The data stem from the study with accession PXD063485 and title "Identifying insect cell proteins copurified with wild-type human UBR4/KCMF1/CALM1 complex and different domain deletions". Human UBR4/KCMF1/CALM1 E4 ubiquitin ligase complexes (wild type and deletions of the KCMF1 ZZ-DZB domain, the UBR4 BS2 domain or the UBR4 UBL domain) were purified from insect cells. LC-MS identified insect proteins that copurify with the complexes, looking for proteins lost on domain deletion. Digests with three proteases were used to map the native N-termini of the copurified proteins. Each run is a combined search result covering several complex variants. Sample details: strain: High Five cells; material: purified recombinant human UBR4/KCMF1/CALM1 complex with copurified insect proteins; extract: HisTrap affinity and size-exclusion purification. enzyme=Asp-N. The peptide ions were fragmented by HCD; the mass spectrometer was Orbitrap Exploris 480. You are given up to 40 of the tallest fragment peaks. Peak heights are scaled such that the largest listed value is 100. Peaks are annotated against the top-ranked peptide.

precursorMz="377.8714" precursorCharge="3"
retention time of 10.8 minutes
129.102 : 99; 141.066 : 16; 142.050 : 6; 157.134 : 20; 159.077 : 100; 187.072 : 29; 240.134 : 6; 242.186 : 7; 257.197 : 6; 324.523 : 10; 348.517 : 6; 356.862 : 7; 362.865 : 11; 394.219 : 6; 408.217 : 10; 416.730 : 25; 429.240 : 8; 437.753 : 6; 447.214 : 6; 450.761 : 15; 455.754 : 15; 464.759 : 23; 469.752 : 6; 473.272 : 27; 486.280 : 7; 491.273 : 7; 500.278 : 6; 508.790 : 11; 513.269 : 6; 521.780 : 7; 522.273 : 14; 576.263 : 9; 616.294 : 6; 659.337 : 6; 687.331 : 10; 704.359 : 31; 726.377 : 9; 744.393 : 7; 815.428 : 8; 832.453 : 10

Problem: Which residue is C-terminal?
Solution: Alanine (A).

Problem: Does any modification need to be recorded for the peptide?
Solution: No, none to report.

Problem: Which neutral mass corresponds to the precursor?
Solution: That works out to 1130.592 Da: (m/z − 1.00728) × 3.

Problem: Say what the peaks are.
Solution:
576.26,y5
704.36,y6
832.45,y7
416.73,y7++
473.27,y8++
508.79,y9++
187.07,b2
464.76,b8++
521.78,b9++
687.33,y6-NH3
815.43,y7-NH3
408.22,y7-NH3++
500.28,y9-NH3++
455.75,b8-H2O++
513.27,b9-NH3++
159.08,a2
242.19,int IK
257.20,int KK

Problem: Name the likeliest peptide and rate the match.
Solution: DAIKKEKDNA, probability 99%

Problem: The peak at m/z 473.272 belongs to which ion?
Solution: m/z 473.272 is assigned as y8++, that is, the last 8 residues (IKKEKDNA), charge 2+.

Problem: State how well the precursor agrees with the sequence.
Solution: The calculated m/z is 377.8717, so the error is -0.7 ppm.

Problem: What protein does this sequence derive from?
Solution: Zinc finger protein on ecdysone puffs isoform X1 (LOC113494806, A0A7E5VLA1), residues 380 to 389.

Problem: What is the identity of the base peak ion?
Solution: At m/z 159.077 the ion is a2, which denotes the first 2 residues (DA), charge 1+, minus CO.